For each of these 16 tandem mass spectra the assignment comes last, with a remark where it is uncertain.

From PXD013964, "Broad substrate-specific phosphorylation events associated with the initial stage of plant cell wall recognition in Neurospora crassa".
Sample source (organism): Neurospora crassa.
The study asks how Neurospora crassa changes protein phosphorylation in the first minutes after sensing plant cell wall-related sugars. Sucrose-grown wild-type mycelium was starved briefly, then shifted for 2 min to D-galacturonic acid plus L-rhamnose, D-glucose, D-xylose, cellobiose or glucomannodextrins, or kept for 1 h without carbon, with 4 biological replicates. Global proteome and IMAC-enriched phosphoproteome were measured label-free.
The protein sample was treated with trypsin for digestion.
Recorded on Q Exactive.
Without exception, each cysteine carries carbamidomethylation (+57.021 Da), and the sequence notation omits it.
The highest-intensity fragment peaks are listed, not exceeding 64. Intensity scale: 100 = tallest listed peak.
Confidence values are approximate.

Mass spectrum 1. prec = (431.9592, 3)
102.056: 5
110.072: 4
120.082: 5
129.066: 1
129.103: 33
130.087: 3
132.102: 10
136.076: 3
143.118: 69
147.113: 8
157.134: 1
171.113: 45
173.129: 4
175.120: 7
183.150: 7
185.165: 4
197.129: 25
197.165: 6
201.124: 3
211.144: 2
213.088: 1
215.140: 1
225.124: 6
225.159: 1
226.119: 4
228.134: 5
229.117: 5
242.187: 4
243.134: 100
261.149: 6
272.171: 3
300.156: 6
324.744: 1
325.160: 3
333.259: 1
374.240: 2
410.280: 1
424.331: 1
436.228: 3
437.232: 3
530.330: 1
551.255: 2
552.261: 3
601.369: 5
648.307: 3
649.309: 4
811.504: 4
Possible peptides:
* KILKPIAGVLNK, high
Formula: C61H112N16O14 | Matched intensity: 15% | Order not fixed by the main ion series: K1-I2, L3-K4, P5-I6, G8-V9, L10-N11
Fragment ions:
- 129.103: y1-18
- 147.113: y1
- 601.369: y6
- 242.187: b2
- 811.504: y8
- 130.087: y1-17
- 374.240: y3
- 225.159: b2-17
- 530.330: y5

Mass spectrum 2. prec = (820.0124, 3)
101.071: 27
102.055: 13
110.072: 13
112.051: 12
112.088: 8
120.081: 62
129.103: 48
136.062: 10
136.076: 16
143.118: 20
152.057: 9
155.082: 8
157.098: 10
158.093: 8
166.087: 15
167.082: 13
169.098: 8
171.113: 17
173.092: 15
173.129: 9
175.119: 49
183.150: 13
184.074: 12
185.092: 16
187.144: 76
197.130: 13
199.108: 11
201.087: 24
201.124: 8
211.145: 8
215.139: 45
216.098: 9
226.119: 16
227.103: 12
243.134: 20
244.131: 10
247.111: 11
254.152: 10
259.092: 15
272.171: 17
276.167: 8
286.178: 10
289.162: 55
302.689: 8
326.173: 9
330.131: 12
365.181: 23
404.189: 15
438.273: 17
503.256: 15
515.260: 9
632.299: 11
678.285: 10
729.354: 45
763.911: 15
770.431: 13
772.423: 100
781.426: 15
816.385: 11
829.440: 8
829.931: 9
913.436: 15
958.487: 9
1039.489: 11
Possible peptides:
* TLAEELEEFDGSGS(+79.97)PSPEVDNR, high
* TLAEELEEFDGS(+79.97)GSPSPEVDNR, very low
Formula: C99H153N26O45P | Matched intensity: 43% | Order not fixed by the main ion series: T1-L2, E4-S14
Fragment ions (best match):
- 187.144: a2
- 120.081: imm(F)
- 289.162: y2
- 175.119: y1
- 215.139: b2
- 729.354: y6
- 365.181: y6(2+)
- 404.189: y3
- 913.436: y8
- 503.256: y4
- 102.055: imm(E)
- 197.130: b2-18
- 330.131: internal AEE
- 816.385: y7
- 1039.489: y10-98
- 632.299: y5
- 286.178: b3
- 326.173: internal PEV
- 158.093: y1-17
- 112.088: imm(R-17)

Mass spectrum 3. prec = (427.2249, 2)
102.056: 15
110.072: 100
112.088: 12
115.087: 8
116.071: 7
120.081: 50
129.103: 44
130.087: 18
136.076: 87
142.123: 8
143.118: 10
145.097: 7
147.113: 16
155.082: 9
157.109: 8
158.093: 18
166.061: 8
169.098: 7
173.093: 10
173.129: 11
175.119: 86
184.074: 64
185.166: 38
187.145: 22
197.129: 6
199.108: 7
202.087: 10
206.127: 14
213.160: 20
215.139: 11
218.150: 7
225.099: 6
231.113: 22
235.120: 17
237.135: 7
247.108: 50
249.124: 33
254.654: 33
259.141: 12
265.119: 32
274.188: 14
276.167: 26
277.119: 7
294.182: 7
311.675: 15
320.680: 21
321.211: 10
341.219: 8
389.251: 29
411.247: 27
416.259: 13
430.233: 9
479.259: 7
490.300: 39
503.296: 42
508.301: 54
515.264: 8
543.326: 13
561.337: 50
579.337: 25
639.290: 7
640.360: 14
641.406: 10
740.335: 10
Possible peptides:
* EYATLTR, very high
Formula: C37H60N10O13 | Matched intensity: 30% | Order not fixed by the main ion series: E1-Y2
Fragment ions:
- 136.076: imm(Y)
- 175.119: y1
- 561.337: y5
- 490.300: y4
- 265.119: a2
- 389.251: y3
- 276.167: y2
- 158.093: y1-17
- 102.056: a1
- 543.326: y5-18
- 259.141: y2-17
- 112.088: imm(R-17)
- 157.109: y1-18

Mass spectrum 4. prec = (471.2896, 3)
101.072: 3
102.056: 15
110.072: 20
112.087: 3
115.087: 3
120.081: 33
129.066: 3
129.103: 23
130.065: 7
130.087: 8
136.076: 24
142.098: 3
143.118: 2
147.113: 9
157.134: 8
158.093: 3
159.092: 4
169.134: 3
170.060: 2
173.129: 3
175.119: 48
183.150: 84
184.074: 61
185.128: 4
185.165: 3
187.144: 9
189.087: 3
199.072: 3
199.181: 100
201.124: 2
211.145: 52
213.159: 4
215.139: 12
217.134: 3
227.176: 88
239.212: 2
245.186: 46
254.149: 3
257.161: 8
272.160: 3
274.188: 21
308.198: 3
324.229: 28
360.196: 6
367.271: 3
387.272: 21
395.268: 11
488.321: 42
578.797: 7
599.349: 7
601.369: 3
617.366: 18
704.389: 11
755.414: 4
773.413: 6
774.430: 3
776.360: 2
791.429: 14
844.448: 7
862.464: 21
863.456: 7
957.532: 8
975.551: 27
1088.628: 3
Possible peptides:
* LLPILASSETLVR, very high
Formula: C64H114N16O19 | Matched intensity: 69% | Order not fixed by the main ion series: none
Fragment ions:
- 199.181: a2
- 227.176: b2
- 183.150: internal LP-28
- 211.145: internal LP
- 175.119: y1
- 488.321: y4
- 324.229: b3
- 975.551: y9
- 862.464: y8
- 387.272: y3
- 274.188: y2
- 617.366: y5
- 102.056: imm(E)
- 791.429: y7
- 215.139: internal TL
- 704.389: y6
- 395.268: internal PILA
- 187.144: internal TL-28
- 157.134: internal LA-28
- 957.532: y9-18
- 257.161: y2-17
- 599.349: y5-18
- 844.448: y8-18
- 773.413: y7-18
- 185.128: internal LA
- 213.159: internal LV
- 112.087: imm(R-17)
- 254.149: internal LAS-18
- 272.160: internal LAS
- 185.165: internal LV-28
- 1088.628: y10
- 158.093: y1-17

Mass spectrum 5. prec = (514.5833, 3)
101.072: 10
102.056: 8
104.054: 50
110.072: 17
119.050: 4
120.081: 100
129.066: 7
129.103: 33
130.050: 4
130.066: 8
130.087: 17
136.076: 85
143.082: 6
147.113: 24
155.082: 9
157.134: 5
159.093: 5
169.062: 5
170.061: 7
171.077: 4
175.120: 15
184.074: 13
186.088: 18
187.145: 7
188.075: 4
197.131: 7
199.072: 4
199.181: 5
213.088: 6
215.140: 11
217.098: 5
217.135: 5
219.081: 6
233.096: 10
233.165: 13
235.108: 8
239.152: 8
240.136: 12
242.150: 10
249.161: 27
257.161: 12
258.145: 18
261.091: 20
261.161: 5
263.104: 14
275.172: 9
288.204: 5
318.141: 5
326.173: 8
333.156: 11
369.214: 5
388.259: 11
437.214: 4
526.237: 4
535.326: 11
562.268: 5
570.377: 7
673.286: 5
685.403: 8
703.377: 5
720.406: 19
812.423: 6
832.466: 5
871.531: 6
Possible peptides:
* MELTESMGQFLQK, very high
Formula: C66H108N16O22S2 | Matched intensity: 46% | Order not fixed by the main ion series: M1-E2, L3-M7, G8-Q9
Fragment ions:
- 120.081: imm(F)
- 104.054: imm(M)
- 129.103: y1-18
- 147.113: y1
- 261.091: b2
- 720.406: y6
- 258.145: y2-17
- 130.087: y1-17
- 257.161: y2-18
- 333.156: internal GQF
- 535.326: y4
- 388.259: y3
- 101.072: imm(Q)
- 233.096: a2
- 275.172: y2
- 102.056: imm(E)
- 673.286: b6-18
- 703.377: y6-17

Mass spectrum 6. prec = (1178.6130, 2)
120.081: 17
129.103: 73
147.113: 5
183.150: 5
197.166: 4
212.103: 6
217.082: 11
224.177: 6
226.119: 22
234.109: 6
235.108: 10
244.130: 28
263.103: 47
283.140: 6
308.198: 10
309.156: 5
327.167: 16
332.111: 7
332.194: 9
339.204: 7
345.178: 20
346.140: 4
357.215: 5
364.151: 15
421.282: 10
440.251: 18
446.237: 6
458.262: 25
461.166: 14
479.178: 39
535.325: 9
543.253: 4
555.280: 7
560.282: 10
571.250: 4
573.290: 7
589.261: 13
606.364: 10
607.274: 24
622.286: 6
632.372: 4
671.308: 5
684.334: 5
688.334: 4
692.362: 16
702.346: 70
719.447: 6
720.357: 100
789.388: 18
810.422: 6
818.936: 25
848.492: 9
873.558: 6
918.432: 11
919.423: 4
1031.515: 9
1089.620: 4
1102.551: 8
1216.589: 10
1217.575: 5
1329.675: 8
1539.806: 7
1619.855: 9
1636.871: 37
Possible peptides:
* FDTDKLPPILNALETQNNGQK, very high
Formula: C103H166N28O35 | Matched intensity: 84% | Order not fixed by the main ion series: F1-D2, P8-I9, G19-Q20
Fragment ions:
- 720.357: b6
- 129.103: y1-18
- 702.346: b6-18
- 263.103: b2
- 479.178: b4
- 1636.871: y15
- 244.130: internal DK
- 458.262: internal TDKL
- 818.936: y15(2+)
- 607.274: b5
- 345.178: internal TDK
- 789.388: y7
- 120.081: imm(F)
- 692.362: a6
- 327.167: internal TDK-18
- 364.151: b3
- 461.166: b4-18
- 589.261: b5-18
- 918.432: y8
- 217.082: internal DT
- 1216.589: y11
- 235.108: a2
- 560.282: y5
- 421.282: internal LPPI
- 308.198: internal LPP
- 606.364: internal PPILNA
- 1031.515: y9
- 1619.855: y15-17
- 332.194: y3
- 535.325: internal PPILN
- 1329.675: y12
- 1102.551: y10
- 1539.806: y14
- 332.111: internal DTD
- 446.237: y4
- 810.422: y15-17(2+)
- 357.215: internal DKL
- 671.308: y6-17
- 147.113: y1
- 346.140: b3-18
- 543.253: y5-17
- 688.334: y6

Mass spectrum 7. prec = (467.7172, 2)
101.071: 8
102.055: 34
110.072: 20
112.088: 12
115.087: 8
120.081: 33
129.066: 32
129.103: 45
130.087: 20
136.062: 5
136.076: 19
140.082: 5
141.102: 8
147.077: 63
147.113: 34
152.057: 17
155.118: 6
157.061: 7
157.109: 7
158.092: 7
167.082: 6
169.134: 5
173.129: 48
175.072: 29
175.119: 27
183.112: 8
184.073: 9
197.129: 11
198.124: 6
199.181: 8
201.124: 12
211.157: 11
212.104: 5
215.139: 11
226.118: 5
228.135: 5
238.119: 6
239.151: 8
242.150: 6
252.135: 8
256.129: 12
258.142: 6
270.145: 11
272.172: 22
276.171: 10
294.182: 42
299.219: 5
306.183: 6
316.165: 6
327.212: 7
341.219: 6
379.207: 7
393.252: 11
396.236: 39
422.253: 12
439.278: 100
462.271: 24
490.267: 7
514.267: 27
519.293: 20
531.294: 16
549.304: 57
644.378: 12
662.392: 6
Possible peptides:
* SSISS(+79.97)VFK, high
* SSIS(+79.97)SVFK, very low
Formula: C38H64N9O16P | Matched intensity: 36% | Order not fixed by the main ion series: I3-S5
Fragment ions (best match):
- 147.077: a2
- 549.304: y5-98
- 129.103: y1-18
- 294.182: y2
- 147.113: y1
- 120.081: imm(F)
- 175.072: b2
- 462.271: y4-98
- 130.087: y1-17
- 393.252: y3
- 270.145: b3-18
- 276.171: y2-18
- 157.061: b2-18
- 662.392: y6-98

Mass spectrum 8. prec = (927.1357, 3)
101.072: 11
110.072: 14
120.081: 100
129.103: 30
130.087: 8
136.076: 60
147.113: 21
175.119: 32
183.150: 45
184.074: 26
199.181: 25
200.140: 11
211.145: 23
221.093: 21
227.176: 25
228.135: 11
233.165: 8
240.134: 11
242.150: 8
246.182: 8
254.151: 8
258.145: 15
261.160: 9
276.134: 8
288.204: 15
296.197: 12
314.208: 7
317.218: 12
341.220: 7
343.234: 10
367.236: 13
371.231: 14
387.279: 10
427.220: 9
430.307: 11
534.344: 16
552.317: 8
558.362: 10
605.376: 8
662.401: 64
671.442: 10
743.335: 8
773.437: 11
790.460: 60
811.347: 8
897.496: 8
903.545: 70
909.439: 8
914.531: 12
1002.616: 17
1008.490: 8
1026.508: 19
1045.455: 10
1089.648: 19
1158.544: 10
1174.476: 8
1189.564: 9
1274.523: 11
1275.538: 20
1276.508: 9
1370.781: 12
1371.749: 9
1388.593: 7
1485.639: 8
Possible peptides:
* KYLFGCASVYGTNNDSVIQGAFVIR, very high
Formula: C125H191N33O37S | Matched intensity: 56% | Order not fixed by the main ion series: K1-F4, G5-V9, G11-D15
Fragment ions:
- 120.081: imm(F)
- 903.545: y8
- 662.401: y6
- 136.076: imm(Y)
- 790.460: y7
- 175.119: y1
- 221.093: internal YG
- 1026.508: b9
- 1089.648: y10
- 1002.616: y9
- 534.344: y4
- 288.204: y2
- 258.145: internal ASV
- 773.437: y7-17
- 240.134: internal ASV-18
- 101.072: imm(Q)
- 387.279: y3
- 1189.564: b10
- 261.160: internal LF
- 1008.490: b9-18
- 233.165: internal LF-28
- 909.439: b8-18
- 605.376: y5
- 552.317: b4
- 276.134: internal GAF
- 242.150: internal IQ
- 341.220: internal VIQ

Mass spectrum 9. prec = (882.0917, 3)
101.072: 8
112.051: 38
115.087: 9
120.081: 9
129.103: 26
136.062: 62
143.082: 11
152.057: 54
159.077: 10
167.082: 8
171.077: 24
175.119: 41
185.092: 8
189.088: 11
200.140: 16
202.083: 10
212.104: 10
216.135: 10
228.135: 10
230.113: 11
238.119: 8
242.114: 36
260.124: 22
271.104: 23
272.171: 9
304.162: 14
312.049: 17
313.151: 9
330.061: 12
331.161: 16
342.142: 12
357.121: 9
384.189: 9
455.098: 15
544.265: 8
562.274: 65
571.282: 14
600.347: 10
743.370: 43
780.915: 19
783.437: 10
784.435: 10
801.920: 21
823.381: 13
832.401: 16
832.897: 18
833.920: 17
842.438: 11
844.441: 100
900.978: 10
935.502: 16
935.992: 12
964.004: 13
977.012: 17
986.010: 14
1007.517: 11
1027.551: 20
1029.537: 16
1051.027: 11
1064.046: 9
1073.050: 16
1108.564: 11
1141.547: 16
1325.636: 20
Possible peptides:
* TSAAASSTS(+79.97)LPTTTTTNAGSRPVAGTR, moderate
* TSAAASST(+79.97)SLPTTTTTNAGSRPVAGTR, very low
Fragment ions (best match):
- 844.441: y17(2+)
- 175.119: y1
- 242.114: b3-18
- 171.077: b2-18
- 260.124: b3
- 1073.050: y22-98(2+)
- 1029.537: y21-98(2+)
- 331.161: b4
- 986.010: y20-98(2+)
- 1108.564: y23-98(2+)
- 189.088: b2
- 230.113: internal SAA
- 900.978: y18(2+)
- 212.104: internal SAA-18
- 600.347: y6
- 228.135: internal VAG
- 313.151: b4-18
- 384.189: b5-18

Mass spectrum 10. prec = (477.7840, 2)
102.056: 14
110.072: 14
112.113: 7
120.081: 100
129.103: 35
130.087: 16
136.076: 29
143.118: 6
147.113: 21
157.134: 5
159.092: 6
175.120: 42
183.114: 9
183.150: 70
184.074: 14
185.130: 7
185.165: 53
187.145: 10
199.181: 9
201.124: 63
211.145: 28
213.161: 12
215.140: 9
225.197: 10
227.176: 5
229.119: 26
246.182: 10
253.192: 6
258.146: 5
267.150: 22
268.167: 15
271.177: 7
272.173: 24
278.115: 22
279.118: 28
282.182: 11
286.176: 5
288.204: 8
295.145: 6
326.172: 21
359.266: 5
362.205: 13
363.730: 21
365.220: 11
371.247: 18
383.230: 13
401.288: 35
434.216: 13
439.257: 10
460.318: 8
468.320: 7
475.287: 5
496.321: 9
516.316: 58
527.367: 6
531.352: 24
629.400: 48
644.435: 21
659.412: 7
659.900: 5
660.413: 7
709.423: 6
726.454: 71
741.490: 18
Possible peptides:
* VEPLDILR, very high
Formula: C43H75N11O13 | Matched intensity: 34% | Order not fixed by the main ion series: V1-E2
Fragment ions:
- 726.454: y6
- 201.124: a2
- 516.316: y4
- 629.400: y5
- 175.120: y1
- 401.288: y3
- 229.119: b2
- 326.172: b3
- 363.730: y6(2+)
- 102.056: imm(E)
- 439.257: b4
- 288.204: y2
- 271.177: y2-17
- 709.423: y6-17

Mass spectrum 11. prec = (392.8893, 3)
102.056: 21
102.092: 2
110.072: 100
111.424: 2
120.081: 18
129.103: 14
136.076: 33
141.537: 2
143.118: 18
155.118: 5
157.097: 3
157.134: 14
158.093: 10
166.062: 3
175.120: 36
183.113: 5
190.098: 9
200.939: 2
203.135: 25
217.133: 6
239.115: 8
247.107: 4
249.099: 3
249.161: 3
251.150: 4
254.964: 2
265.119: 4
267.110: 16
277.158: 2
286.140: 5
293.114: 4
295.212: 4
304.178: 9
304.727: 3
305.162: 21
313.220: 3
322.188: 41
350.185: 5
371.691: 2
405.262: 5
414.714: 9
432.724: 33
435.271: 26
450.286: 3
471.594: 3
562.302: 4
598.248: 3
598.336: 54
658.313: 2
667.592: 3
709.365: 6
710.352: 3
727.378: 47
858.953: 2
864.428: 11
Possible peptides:
* KAIHEYLFR, very high
Formula: C56H85N15O13 | Matched intensity: 78% | Order not fixed by the main ion series: K1-I3
Fragment ions:
- 110.072: imm(H)
- 598.336: y4
- 727.378: y5
- 322.188: y2
- 175.120: y1
- 136.076: imm(Y)
- 432.724: y6(2+)
- 435.271: y3
- 102.056: imm(E)
- 305.162: y2-17
- 120.081: imm(F)
- 267.110: internal HE
- 864.428: y6
- 158.093: y1-17
- 304.178: y2-18
- 239.115: internal HE-28
- 217.133: b4-17(2+)
- 709.365: y5-18
- 183.113: b2-17
- 251.150: internal IH
- 293.114: internal EY
- 265.119: internal EY-28
- 562.302: b5-17
- 295.212: b3-18
- 450.286: b4
- 249.099: internal HE-18
- 313.220: b3
- 710.352: y5-17
- 371.691: b6(2+)

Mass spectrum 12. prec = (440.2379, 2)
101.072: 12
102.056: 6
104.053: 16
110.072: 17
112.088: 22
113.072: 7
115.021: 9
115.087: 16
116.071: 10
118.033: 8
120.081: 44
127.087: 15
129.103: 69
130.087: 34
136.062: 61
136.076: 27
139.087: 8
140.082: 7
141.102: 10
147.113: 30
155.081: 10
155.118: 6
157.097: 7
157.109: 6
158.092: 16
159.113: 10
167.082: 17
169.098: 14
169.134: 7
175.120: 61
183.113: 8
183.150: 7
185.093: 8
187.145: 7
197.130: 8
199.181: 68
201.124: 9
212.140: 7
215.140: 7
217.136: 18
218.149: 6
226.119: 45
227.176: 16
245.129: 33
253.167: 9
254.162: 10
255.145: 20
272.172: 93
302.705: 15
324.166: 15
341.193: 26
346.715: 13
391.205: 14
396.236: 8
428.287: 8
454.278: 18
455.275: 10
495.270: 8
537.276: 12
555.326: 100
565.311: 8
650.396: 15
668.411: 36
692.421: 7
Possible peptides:
* ILTLS(+79.97)PR, very high
Formula: C36H67N10O13P | Matched intensity: 39% | Order not fixed by the main ion series: T3-S5
Fragment ions:
- 555.326: y5-98
- 272.172: y2
- 199.181: a2
- 175.120: y1
- 668.411: y6-98
- 341.193: y3-98
- 112.088: imm(R-17)
- 255.145: y2-17
- 454.278: y4-98
- 158.092: y1-17
- 227.176: b2
- 254.162: y2-18
- 157.109: y1-18

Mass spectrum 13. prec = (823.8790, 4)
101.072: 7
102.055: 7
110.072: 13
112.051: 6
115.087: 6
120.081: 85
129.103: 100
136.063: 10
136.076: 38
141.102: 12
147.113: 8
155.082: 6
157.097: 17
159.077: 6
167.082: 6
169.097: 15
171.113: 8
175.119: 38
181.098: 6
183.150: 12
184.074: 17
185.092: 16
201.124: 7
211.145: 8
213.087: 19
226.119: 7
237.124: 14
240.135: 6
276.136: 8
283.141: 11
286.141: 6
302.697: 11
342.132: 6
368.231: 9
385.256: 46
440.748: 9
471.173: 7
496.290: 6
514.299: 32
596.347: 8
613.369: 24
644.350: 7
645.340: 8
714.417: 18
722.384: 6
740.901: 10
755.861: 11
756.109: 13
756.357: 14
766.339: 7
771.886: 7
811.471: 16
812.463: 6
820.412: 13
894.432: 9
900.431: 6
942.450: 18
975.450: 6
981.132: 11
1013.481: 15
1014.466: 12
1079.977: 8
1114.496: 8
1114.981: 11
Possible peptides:
* GVPDEELFISRPRPSDEDCDS(+79.97)PTVEPLR, moderate
* GVPDEELFIS(+79.97)RPRPSDEDCDSPTVEPLR, very low
* GVPDEELFISRPRPS(+79.97)DEDCDSPTVEPLR, very low
Fragment ions (best match):
- 129.103: a2
- 120.081: imm(F)
- 385.256: y3
- 175.119: y1
- 514.299: y4
- 613.369: y5
- 213.087: internal PD
- 714.417: y6
- 157.097: b2
- 811.471: y7
- 185.092: internal PS
- 183.150: internal PL-28
- 440.748: y8-98(2+)
- 368.231: y3-17
- 211.145: internal PL
- 596.347: y5-17
- 471.173: internal PDEE
- 102.055: imm(E)
- 201.124: internal IS
- 342.132: internal PDE
- 167.082: internal PS-18
- 496.290: y4-18
- 975.450: y24(3+)

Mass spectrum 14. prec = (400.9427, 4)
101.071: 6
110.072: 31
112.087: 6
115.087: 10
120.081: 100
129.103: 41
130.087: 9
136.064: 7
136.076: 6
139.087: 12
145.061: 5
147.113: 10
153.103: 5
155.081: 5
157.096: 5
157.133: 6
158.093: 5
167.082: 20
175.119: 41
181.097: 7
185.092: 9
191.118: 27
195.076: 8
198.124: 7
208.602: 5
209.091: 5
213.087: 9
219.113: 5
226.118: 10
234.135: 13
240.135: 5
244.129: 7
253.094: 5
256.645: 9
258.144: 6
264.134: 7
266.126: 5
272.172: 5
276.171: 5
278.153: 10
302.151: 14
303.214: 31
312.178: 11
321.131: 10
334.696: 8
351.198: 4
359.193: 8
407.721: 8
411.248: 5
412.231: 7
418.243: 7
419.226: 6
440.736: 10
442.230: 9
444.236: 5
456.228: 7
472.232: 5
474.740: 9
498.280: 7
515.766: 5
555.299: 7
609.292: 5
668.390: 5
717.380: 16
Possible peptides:
* SGVAT(+79.97)PQPDLHDKR, high
* S(+79.97)GVATPQPDLHDKR, very low
Formula: C64H106N21O25P | Matched intensity: 27% | Order not fixed by the main ion series: S1-G2, A4-Q7, P8-D9
Fragment ions (best match):
- 175.119: y1
- 110.072: imm(H)
- 303.214: y2
- 440.736: y7(2+)
- 226.118: b3-18
- 278.153: y4(2+)
- 334.696: y5(2+)
- 555.299: y4
- 418.243: y3
- 244.129: b3
- 112.087: imm(R-17)
- 101.071: imm(Q)
- 668.390: y5
- 158.093: y1-17
- 145.061: b2

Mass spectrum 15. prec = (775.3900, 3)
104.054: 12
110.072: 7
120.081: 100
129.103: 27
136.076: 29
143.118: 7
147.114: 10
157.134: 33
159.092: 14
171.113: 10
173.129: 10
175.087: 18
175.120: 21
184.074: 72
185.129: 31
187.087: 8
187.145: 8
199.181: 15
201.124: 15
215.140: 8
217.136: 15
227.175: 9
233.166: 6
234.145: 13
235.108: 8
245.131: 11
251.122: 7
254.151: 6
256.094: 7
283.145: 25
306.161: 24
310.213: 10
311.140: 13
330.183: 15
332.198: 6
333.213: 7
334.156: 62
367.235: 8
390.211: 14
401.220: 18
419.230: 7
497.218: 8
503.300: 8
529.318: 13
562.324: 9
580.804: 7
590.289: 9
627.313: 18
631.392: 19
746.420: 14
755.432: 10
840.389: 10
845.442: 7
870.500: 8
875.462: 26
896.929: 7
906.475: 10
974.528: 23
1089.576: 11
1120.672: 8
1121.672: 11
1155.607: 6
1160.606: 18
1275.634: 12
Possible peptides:
* ALFSIIGSEMDWVEDKLSQR, very high
Formula: C103H162N26O33S | Matched intensity: 39% | Order not fixed by the main ion series: A1-L2, G7-M10, S18-Q19
Fragment ions:
- 120.081: imm(F)
- 157.134: a2
- 185.129: b2
- 875.462: y7
- 974.528: y8
- 175.120: y1
- 631.392: y5
- 401.220: b4-18
- 1160.606: y9
- 390.211: y3
- 159.092: imm(W)
- 746.420: y6
- 104.054: imm(M)
- 1275.634: y10
- 840.389: y14(2+)
- 503.300: y4
- 896.929: y15(2+)
- 419.230: b4
- 580.804: y9(2+)
- 332.198: b3

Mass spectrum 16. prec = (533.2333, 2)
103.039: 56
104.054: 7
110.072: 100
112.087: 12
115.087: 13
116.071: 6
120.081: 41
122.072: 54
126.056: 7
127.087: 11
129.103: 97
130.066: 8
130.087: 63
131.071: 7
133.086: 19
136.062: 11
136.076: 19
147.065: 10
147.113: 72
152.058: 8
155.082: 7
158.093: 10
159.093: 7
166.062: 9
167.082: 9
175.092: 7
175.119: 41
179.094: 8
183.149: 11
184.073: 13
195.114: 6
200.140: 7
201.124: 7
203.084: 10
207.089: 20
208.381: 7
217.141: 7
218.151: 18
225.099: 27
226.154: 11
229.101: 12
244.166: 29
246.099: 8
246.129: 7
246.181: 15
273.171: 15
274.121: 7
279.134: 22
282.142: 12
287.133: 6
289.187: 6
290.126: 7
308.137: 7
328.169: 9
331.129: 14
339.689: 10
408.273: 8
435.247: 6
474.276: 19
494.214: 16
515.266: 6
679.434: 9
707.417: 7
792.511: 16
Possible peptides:
* HST(+79.97)WPMVK, moderate
* HS(+79.97)TWPMVK, very low
Fragment ions (best match):
- 110.072: imm(H)
- 129.103: y1-18
- 147.113: y1
- 130.087: y1-17
- 225.099: b2
- 207.089: b2-18
- 474.276: y4
- 494.214: b4-98
- 246.181: y2
- 328.169: internal PMV
- 104.054: imm(M)
- 159.093: imm(W)
- 308.137: b3-98